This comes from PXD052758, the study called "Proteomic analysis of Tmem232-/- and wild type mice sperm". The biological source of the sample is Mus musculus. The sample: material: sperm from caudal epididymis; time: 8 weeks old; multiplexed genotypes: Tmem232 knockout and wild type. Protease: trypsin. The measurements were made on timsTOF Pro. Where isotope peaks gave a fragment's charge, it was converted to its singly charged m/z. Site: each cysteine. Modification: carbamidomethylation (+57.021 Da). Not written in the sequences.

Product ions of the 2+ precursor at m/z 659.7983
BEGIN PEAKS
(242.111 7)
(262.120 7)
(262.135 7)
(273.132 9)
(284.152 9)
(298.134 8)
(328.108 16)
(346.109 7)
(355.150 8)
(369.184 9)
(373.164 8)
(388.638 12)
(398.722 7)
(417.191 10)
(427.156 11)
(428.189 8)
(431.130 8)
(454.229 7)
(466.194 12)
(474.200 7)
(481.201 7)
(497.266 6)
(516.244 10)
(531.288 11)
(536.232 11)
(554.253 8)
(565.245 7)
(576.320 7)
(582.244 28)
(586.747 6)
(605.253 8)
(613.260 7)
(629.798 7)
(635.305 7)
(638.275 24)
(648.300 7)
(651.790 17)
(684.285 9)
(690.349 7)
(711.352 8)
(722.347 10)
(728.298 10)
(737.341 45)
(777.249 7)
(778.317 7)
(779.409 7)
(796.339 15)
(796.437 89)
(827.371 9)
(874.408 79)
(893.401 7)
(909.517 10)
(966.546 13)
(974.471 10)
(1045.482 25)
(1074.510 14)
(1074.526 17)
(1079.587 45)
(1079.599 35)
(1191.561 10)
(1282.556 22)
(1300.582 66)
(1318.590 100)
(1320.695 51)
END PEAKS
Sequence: EN[+0.9840]TVHVDNFDK (fairly high, 95%)
Elemental formula: C56H83N15O22 | Calculated mass: 1317.5837 Da | Precursor error: -1.3 ppm | Backbone bonds with an ion: 7 of 10 | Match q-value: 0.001 | From protein: Collagen alpha-5(VI) chain (Col6a5, A6H584) | Location: 1001-1011 | Species: Mus musculus | Residues the ladder does not order: E1-N2, T3-V4, N8-F9
Identified fragments:
1318.590: precursor
874.408: y(7)
737.341: y(6)
582.244: b(5)
638.275: y(5)
1074.526: y(9)
328.108: b(3)-H2O
796.339: b(7)
369.184: y(6)++
554.253: a(5)
262.135: y(2)
586.747: b(10)++